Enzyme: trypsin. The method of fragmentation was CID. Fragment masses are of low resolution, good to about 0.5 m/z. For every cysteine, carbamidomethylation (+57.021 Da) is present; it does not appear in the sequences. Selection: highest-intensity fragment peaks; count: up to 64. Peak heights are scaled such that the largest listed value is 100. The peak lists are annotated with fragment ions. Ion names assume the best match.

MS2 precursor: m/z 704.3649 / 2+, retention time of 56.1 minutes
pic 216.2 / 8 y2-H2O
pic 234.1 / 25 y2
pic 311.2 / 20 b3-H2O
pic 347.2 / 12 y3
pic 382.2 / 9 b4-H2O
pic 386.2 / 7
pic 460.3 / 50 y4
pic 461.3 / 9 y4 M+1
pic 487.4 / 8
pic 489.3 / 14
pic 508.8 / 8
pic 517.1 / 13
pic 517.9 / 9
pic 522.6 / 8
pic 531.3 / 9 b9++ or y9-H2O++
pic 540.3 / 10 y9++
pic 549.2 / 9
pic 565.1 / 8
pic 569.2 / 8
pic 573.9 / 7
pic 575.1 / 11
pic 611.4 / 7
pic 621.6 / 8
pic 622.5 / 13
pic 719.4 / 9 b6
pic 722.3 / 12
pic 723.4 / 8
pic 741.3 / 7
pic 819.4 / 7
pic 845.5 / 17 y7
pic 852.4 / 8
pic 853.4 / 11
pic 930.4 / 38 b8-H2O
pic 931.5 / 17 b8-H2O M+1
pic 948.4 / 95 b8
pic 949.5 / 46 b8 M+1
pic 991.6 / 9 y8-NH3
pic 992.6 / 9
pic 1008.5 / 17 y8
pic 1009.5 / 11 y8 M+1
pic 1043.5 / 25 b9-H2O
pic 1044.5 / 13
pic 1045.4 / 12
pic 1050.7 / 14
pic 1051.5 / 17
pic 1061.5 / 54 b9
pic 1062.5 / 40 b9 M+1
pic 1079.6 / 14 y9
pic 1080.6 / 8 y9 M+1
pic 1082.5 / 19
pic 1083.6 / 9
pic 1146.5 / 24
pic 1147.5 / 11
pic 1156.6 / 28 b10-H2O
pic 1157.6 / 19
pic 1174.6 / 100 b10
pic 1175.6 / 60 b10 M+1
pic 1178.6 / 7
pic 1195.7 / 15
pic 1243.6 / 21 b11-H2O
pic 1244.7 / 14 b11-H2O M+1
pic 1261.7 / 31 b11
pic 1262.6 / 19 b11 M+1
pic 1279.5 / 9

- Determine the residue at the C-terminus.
  K (lysine).

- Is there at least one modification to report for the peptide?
  None.

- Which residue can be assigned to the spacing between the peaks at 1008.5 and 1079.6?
  The interval measures 71.1 and matches alanine (A), residue mass 71.0.

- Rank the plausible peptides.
  1. EAQAYRNDLLSK | very strong, 99%

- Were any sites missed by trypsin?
  1 missed, following R6.